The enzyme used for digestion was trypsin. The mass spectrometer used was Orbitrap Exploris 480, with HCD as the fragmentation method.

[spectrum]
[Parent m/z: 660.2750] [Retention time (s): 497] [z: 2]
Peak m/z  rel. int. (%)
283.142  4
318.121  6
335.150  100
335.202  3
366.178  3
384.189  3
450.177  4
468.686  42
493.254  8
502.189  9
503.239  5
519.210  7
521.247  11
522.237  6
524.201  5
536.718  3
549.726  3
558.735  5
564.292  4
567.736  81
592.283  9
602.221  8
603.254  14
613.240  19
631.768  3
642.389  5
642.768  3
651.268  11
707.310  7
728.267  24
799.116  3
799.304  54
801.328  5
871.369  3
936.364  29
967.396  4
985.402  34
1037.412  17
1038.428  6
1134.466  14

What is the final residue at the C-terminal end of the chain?
Arginine, R.

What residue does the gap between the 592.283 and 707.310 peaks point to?
Gap of 115.027 observed, consistent with residue mass 115.027 for aspartate (D).

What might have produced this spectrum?
* GGAPTHADYDC[Carbamidomethyl]R (almost certain, 99%)

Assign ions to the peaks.
- 283.142: b4
- 318.121: y2-NH3
- 335.150: y2
- 366.178: b5-H2O
- 384.189: b5
- 450.177: y3
- 468.686: y7 2+
- 493.254: a6
- 503.239: b6-H2O
- 519.210: y8 2+
- 521.247: b6
- 558.735: y9-H2O 2+
- 564.292: a7
- 567.736: y9 2+
- 592.283: b7
- 603.254: y10 2+
- 613.240: y4
- 631.768: y11 2+
- 651.268: precursor-H2O 2+
- 707.310: b8
- 728.267: y5
- 799.304: y6
- 936.364: y7
- 967.396: b10-H2O
- 985.402: b10
- 1037.412: y8
- 1134.466: y9

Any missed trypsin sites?
Zero missed sites.

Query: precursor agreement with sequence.
The computed m/z is 660.2753; the error is therefore -0.5 ppm.

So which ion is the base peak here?
m/z 335.150 is due to y2, that is, the last 2 residues (CR), charge 1+.